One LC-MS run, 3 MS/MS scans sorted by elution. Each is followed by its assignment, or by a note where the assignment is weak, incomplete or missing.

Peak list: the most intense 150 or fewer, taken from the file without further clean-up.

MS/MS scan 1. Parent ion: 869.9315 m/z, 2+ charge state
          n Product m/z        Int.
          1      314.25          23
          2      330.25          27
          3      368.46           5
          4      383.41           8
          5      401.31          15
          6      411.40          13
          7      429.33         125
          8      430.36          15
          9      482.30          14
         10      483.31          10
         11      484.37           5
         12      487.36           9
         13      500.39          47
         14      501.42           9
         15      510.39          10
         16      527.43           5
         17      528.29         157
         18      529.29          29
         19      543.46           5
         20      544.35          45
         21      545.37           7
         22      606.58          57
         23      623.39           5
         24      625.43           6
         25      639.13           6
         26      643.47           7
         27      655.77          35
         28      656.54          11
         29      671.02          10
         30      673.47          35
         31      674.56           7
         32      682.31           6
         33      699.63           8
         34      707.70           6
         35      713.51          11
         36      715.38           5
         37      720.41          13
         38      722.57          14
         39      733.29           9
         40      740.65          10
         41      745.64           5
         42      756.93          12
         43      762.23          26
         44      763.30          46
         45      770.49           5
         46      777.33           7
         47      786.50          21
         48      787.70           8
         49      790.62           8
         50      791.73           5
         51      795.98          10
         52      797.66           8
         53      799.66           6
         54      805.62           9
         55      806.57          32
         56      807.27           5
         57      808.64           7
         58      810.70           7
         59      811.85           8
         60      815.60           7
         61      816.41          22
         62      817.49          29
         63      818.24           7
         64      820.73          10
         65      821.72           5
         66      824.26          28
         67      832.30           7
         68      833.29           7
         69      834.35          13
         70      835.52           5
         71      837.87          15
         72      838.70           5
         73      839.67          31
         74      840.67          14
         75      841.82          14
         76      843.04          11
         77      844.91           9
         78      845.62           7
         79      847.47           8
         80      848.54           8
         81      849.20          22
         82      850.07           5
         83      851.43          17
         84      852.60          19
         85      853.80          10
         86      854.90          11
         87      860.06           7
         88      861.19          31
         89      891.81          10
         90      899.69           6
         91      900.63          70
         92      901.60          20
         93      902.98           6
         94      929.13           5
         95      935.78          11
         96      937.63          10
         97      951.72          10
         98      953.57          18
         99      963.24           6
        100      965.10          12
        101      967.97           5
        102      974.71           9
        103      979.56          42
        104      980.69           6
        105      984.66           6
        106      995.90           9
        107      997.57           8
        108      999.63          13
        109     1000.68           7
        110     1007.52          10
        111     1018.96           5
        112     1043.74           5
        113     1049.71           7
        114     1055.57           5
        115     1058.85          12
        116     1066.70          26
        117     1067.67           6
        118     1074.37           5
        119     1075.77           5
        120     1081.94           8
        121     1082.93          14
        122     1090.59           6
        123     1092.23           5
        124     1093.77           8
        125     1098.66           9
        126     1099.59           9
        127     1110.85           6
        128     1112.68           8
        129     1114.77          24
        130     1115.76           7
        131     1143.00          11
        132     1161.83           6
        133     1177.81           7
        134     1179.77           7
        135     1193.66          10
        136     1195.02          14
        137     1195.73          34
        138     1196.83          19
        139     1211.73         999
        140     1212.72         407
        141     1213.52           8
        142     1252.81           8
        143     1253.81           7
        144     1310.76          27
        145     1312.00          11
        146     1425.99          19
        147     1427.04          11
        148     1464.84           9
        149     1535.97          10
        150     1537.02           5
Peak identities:
314.25 → b3
429.33 → b4
430.36 → b4 isotope
528.29 → b5
529.29 → b5 isotope
544.35 → y5
545.37 → y5 isotope
606.58 → y11 2+
673.47 → y6
674.56 → y6 isotope
763.30 → y14 2+
786.50 → y7
839.67 → b8
840.67 → b8 isotope
861.19 → prec-H2O 2+
900.63 → y8
901.60 → y8 isotope
1066.70 → b10
1067.67 → b10 isotope
1114.77 → y10
1115.76 → y10 isotope
1195.73 → b11
1196.83 → b11 isotope
1211.73 → y11
1212.72 → y11 isotope
1310.76 → y12
Peptide call: VDVDVPDVNIEGPD(+57.02)AK
Reliability: leaning, 65%
Close rivals: none of these [doubtful, 35%]

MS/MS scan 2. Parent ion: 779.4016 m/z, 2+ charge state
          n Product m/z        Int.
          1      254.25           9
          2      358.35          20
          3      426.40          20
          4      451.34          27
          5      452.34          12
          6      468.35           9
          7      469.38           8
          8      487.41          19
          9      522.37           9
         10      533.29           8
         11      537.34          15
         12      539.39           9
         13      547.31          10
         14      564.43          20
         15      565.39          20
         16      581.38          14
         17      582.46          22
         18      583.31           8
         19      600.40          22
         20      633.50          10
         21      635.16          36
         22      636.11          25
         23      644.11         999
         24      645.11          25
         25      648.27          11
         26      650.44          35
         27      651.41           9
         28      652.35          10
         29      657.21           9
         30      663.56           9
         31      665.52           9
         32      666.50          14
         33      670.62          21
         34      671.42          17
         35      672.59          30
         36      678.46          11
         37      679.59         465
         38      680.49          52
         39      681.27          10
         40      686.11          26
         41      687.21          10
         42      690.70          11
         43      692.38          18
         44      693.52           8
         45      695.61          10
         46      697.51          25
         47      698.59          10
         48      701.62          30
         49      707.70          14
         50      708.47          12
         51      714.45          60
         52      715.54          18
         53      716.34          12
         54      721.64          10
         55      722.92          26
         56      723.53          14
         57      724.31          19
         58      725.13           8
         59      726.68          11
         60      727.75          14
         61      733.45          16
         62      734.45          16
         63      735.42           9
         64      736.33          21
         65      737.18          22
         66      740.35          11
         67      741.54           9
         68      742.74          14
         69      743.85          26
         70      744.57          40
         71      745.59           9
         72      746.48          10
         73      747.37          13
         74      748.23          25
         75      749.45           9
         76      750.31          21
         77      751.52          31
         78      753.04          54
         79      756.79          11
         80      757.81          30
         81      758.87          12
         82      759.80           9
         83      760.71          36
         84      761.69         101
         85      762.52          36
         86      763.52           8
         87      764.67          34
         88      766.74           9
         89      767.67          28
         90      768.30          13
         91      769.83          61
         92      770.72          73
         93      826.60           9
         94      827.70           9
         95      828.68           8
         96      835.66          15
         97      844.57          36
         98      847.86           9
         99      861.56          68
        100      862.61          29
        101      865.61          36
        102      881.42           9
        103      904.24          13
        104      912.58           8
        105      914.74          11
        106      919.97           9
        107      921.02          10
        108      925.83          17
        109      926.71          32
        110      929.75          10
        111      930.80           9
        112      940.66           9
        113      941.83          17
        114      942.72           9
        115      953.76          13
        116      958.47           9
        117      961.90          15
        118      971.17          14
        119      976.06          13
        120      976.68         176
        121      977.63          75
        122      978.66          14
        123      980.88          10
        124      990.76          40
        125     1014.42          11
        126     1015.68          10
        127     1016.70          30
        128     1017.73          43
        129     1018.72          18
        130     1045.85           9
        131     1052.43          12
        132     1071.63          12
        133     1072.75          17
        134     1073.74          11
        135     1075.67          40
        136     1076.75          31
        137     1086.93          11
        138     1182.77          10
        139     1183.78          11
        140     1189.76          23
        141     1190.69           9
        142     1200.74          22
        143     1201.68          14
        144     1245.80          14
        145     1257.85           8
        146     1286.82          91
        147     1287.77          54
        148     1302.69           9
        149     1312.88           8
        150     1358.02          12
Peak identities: none
Peptide call: not identified

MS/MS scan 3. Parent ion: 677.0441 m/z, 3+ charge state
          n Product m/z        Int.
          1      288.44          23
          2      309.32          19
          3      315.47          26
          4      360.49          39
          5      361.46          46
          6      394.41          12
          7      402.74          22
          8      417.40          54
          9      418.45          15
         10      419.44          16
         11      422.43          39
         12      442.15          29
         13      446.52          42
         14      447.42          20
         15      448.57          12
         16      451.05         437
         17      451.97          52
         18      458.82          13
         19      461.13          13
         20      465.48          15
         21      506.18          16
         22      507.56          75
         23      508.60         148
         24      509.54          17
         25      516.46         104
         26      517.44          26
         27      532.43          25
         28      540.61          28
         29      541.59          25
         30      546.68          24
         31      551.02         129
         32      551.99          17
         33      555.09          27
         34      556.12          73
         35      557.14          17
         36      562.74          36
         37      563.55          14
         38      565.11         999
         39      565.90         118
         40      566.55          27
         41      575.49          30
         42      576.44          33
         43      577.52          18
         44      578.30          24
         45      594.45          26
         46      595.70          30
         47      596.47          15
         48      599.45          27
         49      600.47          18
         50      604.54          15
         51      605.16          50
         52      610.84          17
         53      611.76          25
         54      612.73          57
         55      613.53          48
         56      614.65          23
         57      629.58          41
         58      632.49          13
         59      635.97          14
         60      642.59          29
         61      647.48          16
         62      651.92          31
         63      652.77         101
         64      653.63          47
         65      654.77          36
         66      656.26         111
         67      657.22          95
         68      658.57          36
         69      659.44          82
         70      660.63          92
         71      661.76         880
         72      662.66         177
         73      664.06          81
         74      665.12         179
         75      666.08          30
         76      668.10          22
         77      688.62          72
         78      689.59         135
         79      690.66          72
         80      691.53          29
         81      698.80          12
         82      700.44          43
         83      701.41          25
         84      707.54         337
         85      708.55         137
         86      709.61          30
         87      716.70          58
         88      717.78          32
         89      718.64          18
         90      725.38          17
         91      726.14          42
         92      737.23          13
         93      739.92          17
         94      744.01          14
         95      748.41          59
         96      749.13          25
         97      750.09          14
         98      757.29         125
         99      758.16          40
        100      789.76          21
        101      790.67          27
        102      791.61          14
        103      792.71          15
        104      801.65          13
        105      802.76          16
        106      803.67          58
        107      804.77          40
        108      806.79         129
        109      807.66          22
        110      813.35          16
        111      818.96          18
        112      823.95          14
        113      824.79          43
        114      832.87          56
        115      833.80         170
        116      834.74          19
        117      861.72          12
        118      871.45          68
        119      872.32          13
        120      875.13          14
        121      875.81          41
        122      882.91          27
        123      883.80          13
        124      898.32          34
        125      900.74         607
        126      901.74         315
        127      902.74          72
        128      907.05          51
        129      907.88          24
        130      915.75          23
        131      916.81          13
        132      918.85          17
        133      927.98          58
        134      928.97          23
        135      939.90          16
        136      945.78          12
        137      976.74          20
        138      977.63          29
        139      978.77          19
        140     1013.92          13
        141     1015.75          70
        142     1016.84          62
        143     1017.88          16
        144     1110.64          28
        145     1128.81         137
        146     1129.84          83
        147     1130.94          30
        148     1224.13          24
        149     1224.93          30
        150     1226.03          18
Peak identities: none
Peptide call: none found

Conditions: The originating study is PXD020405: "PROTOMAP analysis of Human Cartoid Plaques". Source species: Homo sapiens. Recorded for this sample: material: carotid atherosclerotic plaque tissue; clinical group: carotid atherosclerosis; method: SDS-PAGE in-gel tryptic digest, label-free LC-MS/MS; fraction: gel band 1. Protease used: trypsin. Note that fragmentation was by CID. MS2 resolution: low (0.5 m/z tolerance).